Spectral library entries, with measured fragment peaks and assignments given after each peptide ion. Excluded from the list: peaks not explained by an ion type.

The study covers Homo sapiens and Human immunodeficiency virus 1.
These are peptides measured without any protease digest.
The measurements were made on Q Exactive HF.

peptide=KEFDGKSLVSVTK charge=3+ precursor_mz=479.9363
```
120.081 ; intensité 8 [imm F]
129.102 ; intensité 100 [y1-H2O]
130.086 ; intensité 13 [y1-NH3]
147.113 ; intensité 17 [y1]
159.112 ; intensité 4 [internal VS-CO]
173.128 ; intensité 20 [internal SL-CO]
186.123 ; intensité 14 [internal GK]
187.107 ; intensité 5 [internal VS]
201.123 ; intensité 13 [internal SL]
230.149 ; intensité 8 [a2]
241.118 ; intensité 7 [b2-NH3]
248.160 ; intensité 26 [y2]
258.144 ; intensité 4 [b2]
347.228 ; intensité 6 [y3]
405.212 ; intensité 5 [b3]
434.260 ; intensité 32 [y4]
503.213 ; intensité 8 [b4-NH3]
520.239 ; intensité 20 [b4]
533.328 ; intensité 42 [y5]
577.260 ; intensité 8 [b5]
646.412 ; intensité 22 [y6]
687.343 ; intensité 4 [b6-H2O]
688.327 ; intensité 5 [b6-NH3]
705.354 ; intensité 15 [b6]
715.433 ; intensité 6 [y7-H2O]
733.443 ; intensité 56 [y7]
775.362 ; intensité 8 [b7-NH3]
792.386 ; intensité 4 [b7]
900.548 ; intensité 6 [y9-H2O]
918.558 ; intensité 30 [y9]
1033.585 ; intensité 6 [y10]
1162.643 ; intensité 7 [y11-H2O]
1180.654 ; intensité 24 [y11]
1273.674 ; intensité 4 [b12-H2O]
1291.686 ; intensité 25 [b12]
1309.696 ; intensité 34 [y12]
1437.790 ; intensité 45 [prec]
```
Certainty: firm, 99%

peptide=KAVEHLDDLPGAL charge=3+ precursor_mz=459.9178
```
110.071 ; intensité 19 [imm H]
132.102 ; intensité 100 [y1]
185.129 ; intensité 4 [y2-H2O]
203.139 ; intensité 12 [y2]
226.119 ; intensité 16 [internal PGA]
344.145 ; intensité 4 [internal LDD]
357.213 ; intensité 4 [y4]
481.204 ; intensité 3 [internal HLDD]
565.307 ; intensité 4 [b5]
891.419 ; intensité 4 [b8-NH3]
908.446 ; intensité 46 [b8]
993.532 ; intensité 18 [a9]
1003.520 ; intensité 8 [b9-H2O]
1021.530 ; intensité 81 [b9]
1118.583 ; intensité 6 [b10]
1147.610 ; intensité 9 [a11]
1175.602 ; intensité 24 [b11]
1246.641 ; intensité 6 [b12]
```
Certainty: firm, 99%

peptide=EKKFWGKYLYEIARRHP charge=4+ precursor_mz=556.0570
```
186.124 ; intensité 7 [internal GK]
235.119 ; intensité 3 [y2-H2O]
240.135 ; intensité 11 [b2-H2O]
368.230 ; intensité 3 [b3-H2O]
701.377 ; intensité 5 [b5-H2O]
749.454 ; intensité 11 [y6]
758.399 ; intensité 7 [b6-H2O]
886.493 ; intensité 23 [b7-H2O]
898.488 ; intensité 3 [b14-NH3²⁺]
1041.561 ; intensité 32 [y8]
1111.102 ; intensité 8 [prec²⁺]
1154.645 ; intensité 44 [y9]
1317.707 ; intensité 100 [y10]
1445.802 ; intensité 9 [y11]
1502.824 ; intensité 29 [y12]
1688.904 ; intensité 19 [y13]
1835.971 ; intensité 35 [y14]
1947.036 ; intensité 8 [y15-NH3]
1951.070 ; intensité 11 [b15-H2O]
1964.066 ; intensité 45 [y15]
1969.081 ; intensité 22 [b15]
2088.131 ; intensité 24 [b16-H2O]
2106.141 ; intensité 92 [b16]
```
Certainty: firm, 99%

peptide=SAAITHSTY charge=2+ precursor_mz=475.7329
```
74.060 ; intensité 13 [imm T]
86.097 ; intensité 36 [imm L/I]
110.071 ; intensité 45 [imm H]
131.082 ; intensité 100 [a2]
136.076 ; intensité 46 [imm Y]
159.076 ; intensité 87 [b2]
182.081 ; intensité 61 [y1]
230.114 ; intensité 33 [b3]
283.129 ; intensité 10 [y2]
326.146 ; intensité 5 [internal THS]
423.235 ; intensité 6 [internal AITH]
507.220 ; intensité 9 [y4]
590.257 ; intensité 6 [y5-H2O]
608.267 ; intensité 20 [y5]
721.351 ; intensité 9 [y6]
792.389 ; intensité 12 [y7]
```
Certainty: firm, 99%